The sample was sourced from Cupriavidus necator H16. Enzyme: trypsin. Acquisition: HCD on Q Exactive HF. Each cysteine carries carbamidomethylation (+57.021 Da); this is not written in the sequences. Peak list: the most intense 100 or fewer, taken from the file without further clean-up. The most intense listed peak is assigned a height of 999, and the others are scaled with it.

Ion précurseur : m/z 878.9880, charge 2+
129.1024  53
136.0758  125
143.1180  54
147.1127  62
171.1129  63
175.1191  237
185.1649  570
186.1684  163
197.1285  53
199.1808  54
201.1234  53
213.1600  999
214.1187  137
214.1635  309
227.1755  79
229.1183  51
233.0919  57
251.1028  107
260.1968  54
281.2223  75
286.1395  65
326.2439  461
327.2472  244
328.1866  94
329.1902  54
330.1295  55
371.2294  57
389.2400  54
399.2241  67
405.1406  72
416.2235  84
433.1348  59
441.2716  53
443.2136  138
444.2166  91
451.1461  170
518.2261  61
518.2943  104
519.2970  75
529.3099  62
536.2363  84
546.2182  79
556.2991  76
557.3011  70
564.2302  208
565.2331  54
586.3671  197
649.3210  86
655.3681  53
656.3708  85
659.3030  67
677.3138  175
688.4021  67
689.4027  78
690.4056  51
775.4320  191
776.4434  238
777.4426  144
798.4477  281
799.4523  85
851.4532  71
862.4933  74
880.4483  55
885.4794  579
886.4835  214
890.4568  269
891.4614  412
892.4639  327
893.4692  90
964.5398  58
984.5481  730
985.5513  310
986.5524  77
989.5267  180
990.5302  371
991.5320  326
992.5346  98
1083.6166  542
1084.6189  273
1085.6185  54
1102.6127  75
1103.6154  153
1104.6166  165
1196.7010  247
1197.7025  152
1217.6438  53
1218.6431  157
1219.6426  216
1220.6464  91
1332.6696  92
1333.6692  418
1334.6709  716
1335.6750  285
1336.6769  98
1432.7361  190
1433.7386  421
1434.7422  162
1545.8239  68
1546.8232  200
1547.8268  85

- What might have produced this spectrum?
  VLLVDDLVDSGITLER
Reliability: high, 99%

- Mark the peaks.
  y1: 175.12
y4: 518.29
y6: 688.40
y7: 775.43
y8: 890.46
y9: 989.53
y10: 1102.61
y11: 1217.64
y12: 1332.67
b2: 213.16
b3: 326.24
b6: 655.37
b9-H2O: 964.54
a2: 185.16
int. LVD: 328.19
int. VDD: 330.13
int. LLVD: 441.27
int. LVDD: 443.21
a2+i: 186.17
b2+i: 214.16
y4+i: 519.30

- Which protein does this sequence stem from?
  Phosphoribosyltransferase (H16_A2353, Q0K973), residues 97 to 112.

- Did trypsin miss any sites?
  It has none.

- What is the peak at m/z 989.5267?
  m/z 989.5267 is y9: the last 9 residues (VDSGITLER), charge 1+.